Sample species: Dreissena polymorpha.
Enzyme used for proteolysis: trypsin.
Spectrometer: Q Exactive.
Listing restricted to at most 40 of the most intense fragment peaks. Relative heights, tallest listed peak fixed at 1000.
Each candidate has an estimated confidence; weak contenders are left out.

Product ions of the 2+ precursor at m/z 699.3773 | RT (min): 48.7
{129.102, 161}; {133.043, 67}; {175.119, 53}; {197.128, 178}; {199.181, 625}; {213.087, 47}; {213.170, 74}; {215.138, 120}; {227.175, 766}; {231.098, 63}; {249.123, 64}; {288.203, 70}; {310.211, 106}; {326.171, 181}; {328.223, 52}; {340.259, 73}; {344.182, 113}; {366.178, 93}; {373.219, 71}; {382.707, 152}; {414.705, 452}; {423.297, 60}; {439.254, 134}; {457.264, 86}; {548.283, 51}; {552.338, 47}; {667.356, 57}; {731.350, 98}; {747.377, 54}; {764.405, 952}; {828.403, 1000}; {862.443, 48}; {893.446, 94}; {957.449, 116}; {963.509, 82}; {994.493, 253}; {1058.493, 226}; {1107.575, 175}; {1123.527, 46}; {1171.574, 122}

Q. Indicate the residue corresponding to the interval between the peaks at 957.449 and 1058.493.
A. Gap: 101.044 | Match: threonine (T) | Residue mass: 101.048

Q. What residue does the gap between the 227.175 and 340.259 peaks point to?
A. A residue mass of 113.084, that of leucine or isoleucine (L/I), matches the observed gap of 113.084.

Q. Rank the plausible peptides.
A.
#1 ILLTEPPM[Oxidation]NPTR | 99%

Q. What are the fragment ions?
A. [(175.119, "y1"), (197.128, "internal-LT-H2O"), (199.181, "a2"), (213.087, "internal-TE-H2O"), (215.138, "internal-LT"), (227.175, "b2"), (231.098, "internal-TE"), (310.211, "internal-LLT-H2O"), (326.171, "internal-LTE-H2O"), (328.223, "internal-LLT"), (340.259, "b3"), (344.182, "internal-LTE"), (366.178, "y6++"), (373.219, "y3"), (382.707, "y7-CH4SO++"), (414.705, "y7++"), (423.297, "b4-H2O"), (457.264, "internal-LLTE"), (552.338, "b5-H2O"), (667.356, "y6-CH4SO"), (731.350, "y6"), (764.405, "y7-CH4SO"), (828.403, "y7"), (893.446, "y8-CH4SO"), (957.449, "y8"), (994.493, "y9-CH4SO"), (1058.493, "y9"), (1107.575, "y10-CH4SO"), (1171.574, "y10")]

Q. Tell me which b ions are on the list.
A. b2 and b3.

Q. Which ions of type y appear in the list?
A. y1, y3, y6, y7, y8, y9 and y10.

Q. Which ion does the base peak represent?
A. m/z 828.403: y7, the last 7 residues (PPMNPTR), charge 1+.